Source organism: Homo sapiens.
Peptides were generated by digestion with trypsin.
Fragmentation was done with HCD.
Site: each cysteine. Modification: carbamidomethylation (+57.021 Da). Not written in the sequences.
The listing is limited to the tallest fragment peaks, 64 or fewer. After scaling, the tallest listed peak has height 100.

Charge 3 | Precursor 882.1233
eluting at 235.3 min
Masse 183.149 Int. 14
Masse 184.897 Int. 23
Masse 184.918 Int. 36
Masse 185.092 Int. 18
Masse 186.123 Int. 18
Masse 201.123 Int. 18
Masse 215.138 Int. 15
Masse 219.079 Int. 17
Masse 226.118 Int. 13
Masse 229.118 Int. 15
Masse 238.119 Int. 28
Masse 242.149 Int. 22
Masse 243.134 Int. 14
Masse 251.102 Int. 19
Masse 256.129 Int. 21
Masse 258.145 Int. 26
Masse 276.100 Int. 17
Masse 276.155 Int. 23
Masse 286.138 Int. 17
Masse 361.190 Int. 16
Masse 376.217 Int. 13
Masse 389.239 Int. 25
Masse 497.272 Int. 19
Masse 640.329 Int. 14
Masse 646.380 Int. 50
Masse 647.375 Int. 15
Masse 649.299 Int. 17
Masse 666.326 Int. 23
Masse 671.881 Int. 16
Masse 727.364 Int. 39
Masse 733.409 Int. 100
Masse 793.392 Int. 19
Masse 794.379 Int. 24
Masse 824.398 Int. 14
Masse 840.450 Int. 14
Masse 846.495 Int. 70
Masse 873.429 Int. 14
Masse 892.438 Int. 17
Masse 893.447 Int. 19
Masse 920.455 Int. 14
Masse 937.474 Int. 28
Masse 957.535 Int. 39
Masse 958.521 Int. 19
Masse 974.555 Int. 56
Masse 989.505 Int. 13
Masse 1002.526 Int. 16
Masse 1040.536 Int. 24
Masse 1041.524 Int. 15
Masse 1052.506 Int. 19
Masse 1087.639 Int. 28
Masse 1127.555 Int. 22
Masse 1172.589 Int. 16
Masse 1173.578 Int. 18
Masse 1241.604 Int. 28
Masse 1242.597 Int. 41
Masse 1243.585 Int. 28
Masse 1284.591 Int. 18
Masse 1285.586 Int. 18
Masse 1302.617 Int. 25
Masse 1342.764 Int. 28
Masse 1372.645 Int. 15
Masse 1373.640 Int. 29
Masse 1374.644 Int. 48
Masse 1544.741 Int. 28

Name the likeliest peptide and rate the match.
* FGFSNITGIDYSPSAIQLSGSIIEK	99%

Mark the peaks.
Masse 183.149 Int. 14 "unassigned"
Masse 184.897 Int. 23 "unassigned"
Masse 184.918 Int. 36 "unassigned"
Masse 185.092 Int. 18 "int. SP"
Masse 186.123 Int. 18 "unassigned"
Masse 201.123 Int. 18 "int. LS"
Masse 215.138 Int. 15 "int. IT"
Masse 219.079 Int. 17 "unassigned"
Masse 226.118 Int. 13 "unassigned"
Masse 229.118 Int. 15 "int. ID"
Masse 238.119 Int. 28 "int. PSA-H2O"
Masse 242.149 Int. 22 "int. IQ"
Masse 243.134 Int. 14 "int. IE"
Masse 251.102 Int. 19 "int. YS"
Masse 256.129 Int. 21 "int. PSA"
Masse 258.145 Int. 26 "y2-H2O"
Masse 276.100 Int. 17 "unassigned"
Masse 276.155 Int. 23 "y2"
Masse 286.138 Int. 17 "int. GID"
Masse 361.190 Int. 16 "unassigned"
Masse 376.217 Int. 13 "unassigned"
Masse 389.239 Int. 25 "y3"
Masse 497.272 Int. 19 "int. PSAIQ"
Masse 640.329 Int. 14 "unassigned"
Masse 646.380 Int. 50 "y6"
Masse 647.375 Int. 15 "unassigned"
Masse 649.299 Int. 17 "b6-NH3"
Masse 666.326 Int. 23 "b6"
Masse 671.881 Int. 16 "y13^2"
Masse 727.364 Int. 39 "unassigned"
Masse 733.409 Int. 100 "y7"
Masse 793.392 Int. 19 "unassigned"
Masse 794.379 Int. 24 "unassigned"
Masse 824.398 Int. 14 "b8"
Masse 840.450 Int. 14 "unassigned"
Masse 846.495 Int. 70 "y8"
Masse 873.429 Int. 14 "unassigned"
Masse 892.438 Int. 17 "unassigned"
Masse 893.447 Int. 19 "unassigned"
Masse 920.455 Int. 14 "b9-NH3"
Masse 937.474 Int. 28 "b9"
Masse 957.535 Int. 39 "y9-NH3"
Masse 958.521 Int. 19 "unassigned"
Masse 974.555 Int. 56 "y9"
Masse 989.505 Int. 13 "unassigned"
Masse 1002.526 Int. 16 "unassigned"
Masse 1040.536 Int. 24 "unassigned"
Masse 1041.524 Int. 15 "unassigned"
Masse 1052.506 Int. 19 "b10"
Masse 1087.639 Int. 28 "y10"
Masse 1127.555 Int. 22 "unassigned"
Masse 1172.589 Int. 16 "unassigned"
Masse 1173.578 Int. 18 "unassigned"
Masse 1241.604 Int. 28 "unassigned"
Masse 1242.597 Int. 41 "unassigned"
Masse 1243.585 Int. 28 "unassigned"
Masse 1284.591 Int. 18 "b12-H2O"
Masse 1285.586 Int. 18 "b12-NH3"
Masse 1302.617 Int. 25 "b12"
Masse 1342.764 Int. 28 "y13"
Masse 1372.645 Int. 15 "unassigned"
Masse 1373.640 Int. 29 "unassigned"
Masse 1374.644 Int. 48 "unassigned"
Masse 1544.741 Int. 28 "unassigned"

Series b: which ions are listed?
b6, b8, b9, b10 and b12.